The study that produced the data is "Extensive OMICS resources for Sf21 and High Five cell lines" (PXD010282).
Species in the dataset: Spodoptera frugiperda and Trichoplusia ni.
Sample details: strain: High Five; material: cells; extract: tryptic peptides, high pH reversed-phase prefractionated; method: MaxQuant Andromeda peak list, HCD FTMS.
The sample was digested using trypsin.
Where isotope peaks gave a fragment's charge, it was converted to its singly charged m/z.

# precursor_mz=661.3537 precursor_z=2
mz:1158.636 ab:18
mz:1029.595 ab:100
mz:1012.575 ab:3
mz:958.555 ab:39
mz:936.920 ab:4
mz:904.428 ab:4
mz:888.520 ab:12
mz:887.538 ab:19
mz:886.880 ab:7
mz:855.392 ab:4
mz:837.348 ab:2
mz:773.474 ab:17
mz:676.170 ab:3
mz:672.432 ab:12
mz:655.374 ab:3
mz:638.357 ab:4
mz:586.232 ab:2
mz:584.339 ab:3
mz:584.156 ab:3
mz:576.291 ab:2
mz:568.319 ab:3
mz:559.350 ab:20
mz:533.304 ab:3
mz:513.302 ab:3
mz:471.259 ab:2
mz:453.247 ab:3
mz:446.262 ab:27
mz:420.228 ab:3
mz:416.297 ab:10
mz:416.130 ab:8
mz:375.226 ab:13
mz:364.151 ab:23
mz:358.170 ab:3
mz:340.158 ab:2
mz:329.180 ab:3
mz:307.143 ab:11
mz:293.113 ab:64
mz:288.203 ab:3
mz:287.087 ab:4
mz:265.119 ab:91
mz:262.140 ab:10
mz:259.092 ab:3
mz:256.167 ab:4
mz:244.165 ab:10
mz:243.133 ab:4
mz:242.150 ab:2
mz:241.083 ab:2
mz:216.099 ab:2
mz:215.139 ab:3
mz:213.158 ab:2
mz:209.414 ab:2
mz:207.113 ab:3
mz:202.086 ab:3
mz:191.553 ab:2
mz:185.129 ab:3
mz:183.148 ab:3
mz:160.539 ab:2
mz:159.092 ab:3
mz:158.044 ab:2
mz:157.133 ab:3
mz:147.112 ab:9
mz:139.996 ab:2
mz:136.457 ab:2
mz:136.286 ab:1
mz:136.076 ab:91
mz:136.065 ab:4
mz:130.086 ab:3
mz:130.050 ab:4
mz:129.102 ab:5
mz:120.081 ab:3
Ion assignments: 129.102 -> y1-18 | 130.086 -> y1-17 | 136.076 -> imm(Y) | 147.112 -> y1 | 157.133 -> internal-LA-28 | 185.129 -> internal-LA | 215.139 -> internal-TL | 216.099 -> internal-NT | 262.140 -> y2 | 265.119 -> a2 | 293.113 -> b2 | 329.180 -> internal-NTL | 358.170 -> internal-AANT | 364.151 -> b3 | 375.226 -> y3 | 446.262 -> y4 | 559.350 -> y5 | 672.432 -> y6 | 773.474 -> y7 | 958.555 -> y9 | 1012.575 -> y10-17 | 1029.595 -> y10 | 1158.636 -> y11
Likeliest peptide: YEAANTLLALDK
Confidence: 99%
Chemical formula: C59H96N14O20; Precursor error: +0.2 ppm; Intensity explained: 75%; Cleavages seen: 10 of 11